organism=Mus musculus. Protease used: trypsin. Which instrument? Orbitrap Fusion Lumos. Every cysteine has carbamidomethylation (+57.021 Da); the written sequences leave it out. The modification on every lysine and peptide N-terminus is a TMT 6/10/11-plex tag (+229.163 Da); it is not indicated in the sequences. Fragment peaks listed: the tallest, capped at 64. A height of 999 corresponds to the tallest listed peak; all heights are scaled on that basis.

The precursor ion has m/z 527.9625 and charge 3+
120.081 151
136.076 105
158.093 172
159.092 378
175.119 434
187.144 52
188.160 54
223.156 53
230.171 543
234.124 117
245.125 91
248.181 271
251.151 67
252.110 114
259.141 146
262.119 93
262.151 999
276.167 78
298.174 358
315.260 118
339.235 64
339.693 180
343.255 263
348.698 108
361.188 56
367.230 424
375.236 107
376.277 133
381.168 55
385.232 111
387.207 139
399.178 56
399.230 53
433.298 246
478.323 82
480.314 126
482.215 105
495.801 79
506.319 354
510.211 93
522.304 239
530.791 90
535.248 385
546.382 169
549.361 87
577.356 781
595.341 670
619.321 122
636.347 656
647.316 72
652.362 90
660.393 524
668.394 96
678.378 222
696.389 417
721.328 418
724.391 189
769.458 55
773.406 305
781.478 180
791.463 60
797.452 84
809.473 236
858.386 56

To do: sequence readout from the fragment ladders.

Converting the precursor at m/z 527.9625 (3+) to neutral mass gives 1580.866 Da.

In the y series, reading runs from the C-terminus and begins at water plus a proton (19.018):
y1 175.119: +156.101 = R
y2 276.167: +101.048 = T
y3 375.236: +99.069 = V
y4 522.304: +147.068 = F
y5 636.347: +114.043 = N
y6 773.406: +137.059 = H
Taking the last y ion from MH+ leaves 808.47 = a gap of unknown composition

Stepping through the b ions from the N-terminus, beginning from a proton (1.007):
b1 367.230: +366.223 = H with the terminal +229.16
b2 480.314: +113.084 = L/I
b3 595.341: +115.027 = D
b4 696.389: +101.048 = T
b5 809.473: +113.084 = L/I

Match = HLDTLHNFVTR, mass (calc.) = 1580.863 Da. The masses do not tell L from I, so that choice is not read from the ladders.

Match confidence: 99%
Fragment ions:
120.081: immonium F
158.093: y1-NH3
175.119: y1
223.156: int. LH-CO
230.171: intact tag
234.124: int. NF-CO
251.151: int. LH
252.110: int. HN
259.141: y2-NH3
262.119: int. NF
276.167: y2
298.174: b3^2+
339.235: a1
339.693: b4-H2O^2+
348.698: b4^2+
361.188: int. NFV
367.230: b1
375.236: y3
387.207: y6^2+
399.178: int. HNF
480.314: b2
522.304: y4
530.791: b7^2+
595.341: b3
619.321: y5-NH3
636.347: y5
668.394: a4
678.378: b4-H2O
696.389: b4
773.406: y6
781.478: a5
791.463: b5-H2O
809.473: b5
Further peaks fit a co-eluting peptide: IYAM[+15.9949]HWGTDSR (3+), giving y2 262.151, b2 506.319, y5 535.248, b3 577.356, y6 721.328, b4 724.391, y7 858.386